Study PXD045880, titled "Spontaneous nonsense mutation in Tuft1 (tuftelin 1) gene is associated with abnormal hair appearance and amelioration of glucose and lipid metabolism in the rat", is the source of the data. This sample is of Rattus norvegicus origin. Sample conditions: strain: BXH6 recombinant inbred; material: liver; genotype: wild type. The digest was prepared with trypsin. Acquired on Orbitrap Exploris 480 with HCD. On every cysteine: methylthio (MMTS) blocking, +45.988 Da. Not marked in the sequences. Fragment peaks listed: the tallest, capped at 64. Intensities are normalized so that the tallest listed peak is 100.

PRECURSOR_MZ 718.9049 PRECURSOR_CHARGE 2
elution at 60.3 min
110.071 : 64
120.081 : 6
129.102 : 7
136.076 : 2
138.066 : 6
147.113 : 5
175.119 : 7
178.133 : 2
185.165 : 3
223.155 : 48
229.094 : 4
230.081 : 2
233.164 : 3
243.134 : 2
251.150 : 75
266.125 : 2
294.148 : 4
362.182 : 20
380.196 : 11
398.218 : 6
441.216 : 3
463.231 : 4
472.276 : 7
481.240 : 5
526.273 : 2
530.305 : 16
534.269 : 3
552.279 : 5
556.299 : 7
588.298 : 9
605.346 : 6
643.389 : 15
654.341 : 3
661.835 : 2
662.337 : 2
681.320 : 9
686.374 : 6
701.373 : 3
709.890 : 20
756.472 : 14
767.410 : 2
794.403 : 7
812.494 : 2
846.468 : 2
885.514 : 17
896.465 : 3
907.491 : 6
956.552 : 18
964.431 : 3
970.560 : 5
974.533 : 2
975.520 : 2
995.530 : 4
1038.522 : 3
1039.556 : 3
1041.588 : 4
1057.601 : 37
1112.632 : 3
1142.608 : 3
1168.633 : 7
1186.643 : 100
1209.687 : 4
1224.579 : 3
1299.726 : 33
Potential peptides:
1. HLETAEILGANIR	fairly high, 90%
PTMs: none; Formula: C62H105N19O20; Monoisotopic mass: 1435.7783 Da; Precursor mass error: +11.8 ppm; Share of listed intensity explained: 78%; Bonds covered: 9 of 12; Taxon: Rattus norvegicus; Observed mass: 1435.795 Da; Stretches of unproven order: G9-I12
Peak labels:
175.119  y1
530.305  y5
643.389  y6
756.472  y7
885.514  y8
956.552  y9
1057.601  y10
1186.643  y11
1299.726  y12
251.150  b2
380.196  b3
481.240  b4
552.279  b5
681.320  b6
794.403  b7
907.491  b8
1168.633  y11-H2O
362.182  b3-H2O
463.231  b4-H2O
534.269  b5-H2O
223.155  a2
709.890  p-H2O 2+
243.134  int LE
110.071  imm(H)
Looks chimeric with: IFHQQLEVFM[+15.9949]K (2+), giving y1 147.113, y2 294.148, b3 398.218, y3 441.216, b7 896.465, b8 995.530, y8 1038.522